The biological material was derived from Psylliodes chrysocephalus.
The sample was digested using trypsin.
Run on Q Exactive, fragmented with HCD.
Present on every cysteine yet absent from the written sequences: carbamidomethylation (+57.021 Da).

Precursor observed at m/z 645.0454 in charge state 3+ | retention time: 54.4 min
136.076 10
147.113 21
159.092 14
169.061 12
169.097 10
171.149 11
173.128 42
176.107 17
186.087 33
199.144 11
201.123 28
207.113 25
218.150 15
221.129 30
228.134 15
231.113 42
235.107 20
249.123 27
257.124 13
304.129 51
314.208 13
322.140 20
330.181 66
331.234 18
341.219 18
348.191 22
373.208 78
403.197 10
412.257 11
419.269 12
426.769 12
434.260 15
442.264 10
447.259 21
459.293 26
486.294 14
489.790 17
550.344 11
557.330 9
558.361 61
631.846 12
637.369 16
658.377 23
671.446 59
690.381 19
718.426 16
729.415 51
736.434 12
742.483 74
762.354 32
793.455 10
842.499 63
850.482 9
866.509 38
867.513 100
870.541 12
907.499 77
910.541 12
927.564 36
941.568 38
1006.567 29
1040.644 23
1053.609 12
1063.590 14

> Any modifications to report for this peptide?
No, there is none to report.

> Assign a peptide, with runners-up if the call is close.
SLLVHSVGGGVGQAIVQLAK
Confidence in the match: 99%
Also possible: none

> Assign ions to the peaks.
m/z 147.113: y1+
m/z 218.150: y2+
m/z 331.234: y3+
m/z 459.293: y4+
m/z 558.361: y5+
m/z 671.446: y6+
m/z 742.483: y7+
m/z 870.541: y8+
m/z 927.564: y9+
m/z 201.123: b2+
m/z 314.208: b3+
m/z 637.369: b6+
m/z 736.434: b7+
m/z 793.455: b8+
m/z 850.482: b9+
m/z 907.499: b10+
m/z 1006.567: b11+
m/z 1063.590: b12+
m/z 631.846: b14++
m/z 442.264: y4-NH3+
m/z 910.541: y9-NH3+
m/z 718.426: b7-H2O+
m/z 729.415: b16-NH3++
m/z 173.128: a2+
m/z 186.087: int(GQ)
m/z 228.134: int(VQ)
m/z 257.124: int(GQA)
m/z 341.219: int(IVQ)
m/z 412.257: int(QAIV)
Probably co-isolated: FTVVIATALPEK (2+), giving b2+ 249.123, b3+ 348.191, y3+ 373.208, b4+ 447.259, y4+ 486.294, y5+ 557.330, y6+ 658.377, y8+ 842.499, y9+ 941.568